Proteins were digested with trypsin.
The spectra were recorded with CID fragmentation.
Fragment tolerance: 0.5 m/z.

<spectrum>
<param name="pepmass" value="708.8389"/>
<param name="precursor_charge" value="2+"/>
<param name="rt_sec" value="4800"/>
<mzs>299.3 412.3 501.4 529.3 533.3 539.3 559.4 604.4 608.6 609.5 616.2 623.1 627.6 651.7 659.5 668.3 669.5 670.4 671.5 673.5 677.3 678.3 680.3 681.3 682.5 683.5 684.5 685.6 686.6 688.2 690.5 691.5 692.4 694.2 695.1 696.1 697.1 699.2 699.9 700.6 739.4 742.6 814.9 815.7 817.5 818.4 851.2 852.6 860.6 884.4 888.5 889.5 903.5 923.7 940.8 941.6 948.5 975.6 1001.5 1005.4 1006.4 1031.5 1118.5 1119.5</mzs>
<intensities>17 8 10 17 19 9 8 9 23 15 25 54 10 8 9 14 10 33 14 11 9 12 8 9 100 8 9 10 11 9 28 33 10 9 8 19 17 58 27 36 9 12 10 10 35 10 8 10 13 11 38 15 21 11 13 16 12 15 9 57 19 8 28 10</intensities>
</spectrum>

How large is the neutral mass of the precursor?
It comes to 1415.663 Da, via (m/z − 1.00728) × 2.

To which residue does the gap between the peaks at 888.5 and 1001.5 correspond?
The interval measures 113.0 and matches leucine or isoleucine (L/I), residue mass 113.1.

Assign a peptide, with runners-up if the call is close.
GDGADIAFHFNPR
Certainty: 99%

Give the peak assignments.
m/z 529.3: b6
m/z 533.3: y4
m/z 623.1: y11 2+
m/z 670.4: y5
m/z 671.5: y5 M+1
m/z 699.9: precursor-H2O 2+
m/z 817.5: y6
m/z 818.4: y6 M+1
m/z 884.4: b9
m/z 888.5: y7
m/z 889.5: y7 M+1
m/z 1001.5: y8
m/z 1031.5: b10

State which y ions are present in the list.
y4, y5, y6, y7, y8 and y11.